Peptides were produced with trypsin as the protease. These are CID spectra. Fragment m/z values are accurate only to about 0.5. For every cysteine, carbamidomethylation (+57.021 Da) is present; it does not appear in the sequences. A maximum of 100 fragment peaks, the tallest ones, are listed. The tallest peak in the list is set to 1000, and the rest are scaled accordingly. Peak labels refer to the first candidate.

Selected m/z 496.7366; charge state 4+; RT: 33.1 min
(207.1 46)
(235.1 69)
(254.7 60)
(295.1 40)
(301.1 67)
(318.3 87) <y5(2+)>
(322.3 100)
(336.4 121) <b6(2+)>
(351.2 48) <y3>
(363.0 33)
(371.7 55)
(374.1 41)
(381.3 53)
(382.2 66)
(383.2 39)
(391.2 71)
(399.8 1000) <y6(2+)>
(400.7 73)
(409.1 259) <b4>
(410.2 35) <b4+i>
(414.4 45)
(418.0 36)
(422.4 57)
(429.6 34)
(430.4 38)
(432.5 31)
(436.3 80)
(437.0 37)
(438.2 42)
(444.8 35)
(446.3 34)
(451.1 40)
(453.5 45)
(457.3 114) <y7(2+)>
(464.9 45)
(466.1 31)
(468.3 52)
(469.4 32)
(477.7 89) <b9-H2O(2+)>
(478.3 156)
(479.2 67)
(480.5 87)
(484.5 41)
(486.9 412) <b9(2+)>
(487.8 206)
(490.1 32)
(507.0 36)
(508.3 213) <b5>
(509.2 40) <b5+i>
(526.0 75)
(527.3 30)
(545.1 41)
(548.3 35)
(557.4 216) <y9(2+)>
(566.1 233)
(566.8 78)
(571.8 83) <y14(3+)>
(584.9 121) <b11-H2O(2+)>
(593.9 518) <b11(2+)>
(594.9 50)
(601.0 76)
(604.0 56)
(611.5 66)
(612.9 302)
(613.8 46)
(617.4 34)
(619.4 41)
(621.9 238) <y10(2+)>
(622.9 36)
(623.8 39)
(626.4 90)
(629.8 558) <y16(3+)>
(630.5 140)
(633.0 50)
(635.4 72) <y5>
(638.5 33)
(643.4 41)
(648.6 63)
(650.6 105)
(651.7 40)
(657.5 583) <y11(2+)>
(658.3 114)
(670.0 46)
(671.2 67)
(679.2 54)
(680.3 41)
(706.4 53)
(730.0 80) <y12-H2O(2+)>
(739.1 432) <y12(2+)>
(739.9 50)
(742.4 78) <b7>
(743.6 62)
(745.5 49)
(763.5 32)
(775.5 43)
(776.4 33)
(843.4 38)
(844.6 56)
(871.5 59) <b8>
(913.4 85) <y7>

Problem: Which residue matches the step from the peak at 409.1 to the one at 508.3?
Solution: Observed 99.2, residue mass 99.1, matched to valine (V).

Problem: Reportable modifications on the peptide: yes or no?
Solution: No, none.

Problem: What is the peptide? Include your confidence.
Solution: PSSHVYAETVDYHFFGK (prob. 99%)